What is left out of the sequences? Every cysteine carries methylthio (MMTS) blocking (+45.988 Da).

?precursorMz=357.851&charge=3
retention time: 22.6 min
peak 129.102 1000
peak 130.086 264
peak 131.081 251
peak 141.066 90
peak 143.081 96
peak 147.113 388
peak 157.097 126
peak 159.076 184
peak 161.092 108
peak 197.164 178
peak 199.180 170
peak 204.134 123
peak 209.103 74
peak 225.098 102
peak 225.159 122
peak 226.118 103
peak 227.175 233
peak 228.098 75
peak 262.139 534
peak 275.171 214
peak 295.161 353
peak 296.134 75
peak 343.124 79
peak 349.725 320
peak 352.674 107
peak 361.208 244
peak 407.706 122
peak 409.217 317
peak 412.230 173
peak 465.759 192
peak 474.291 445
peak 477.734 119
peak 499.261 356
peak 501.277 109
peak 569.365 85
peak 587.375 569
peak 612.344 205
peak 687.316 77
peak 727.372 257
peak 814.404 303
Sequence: VGTSDISHAGK
Probability correct: 99%
Elemental formula: C44H74N14O17
Monoisotopic mass: 1070.5356 Da
Cleavages seen: 9 of 10
Species: Marchantia polymorpha
Peaks accounted for: 147.113 [y(1)], 204.134 [y(2)], 275.171 [y(3)], 412.230 [y(4)], 499.261 [y(5)], 612.344 [y(6)], 727.372 [y(7)], 814.404 [y(8)], 407.706 [y(8)²⁺], 157.097 [b(2)], 130.086 [y(1)-NH3], 477.734 [y(10)-H2O²⁺], 129.102 [a(2)], 131.081 [internal GT-CO], 141.066 [internal GT-H2O], 159.076 [internal GT], 209.103 [internal HA], 225.098 [internal SH], 296.134 [internal SHA], 409.217 [internal ISHA]

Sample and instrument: Sample: Marchantia polymorpha. The sample was digested using trypsin. Fragmentation: HCD; instrument: Orbitrap Exploris 480.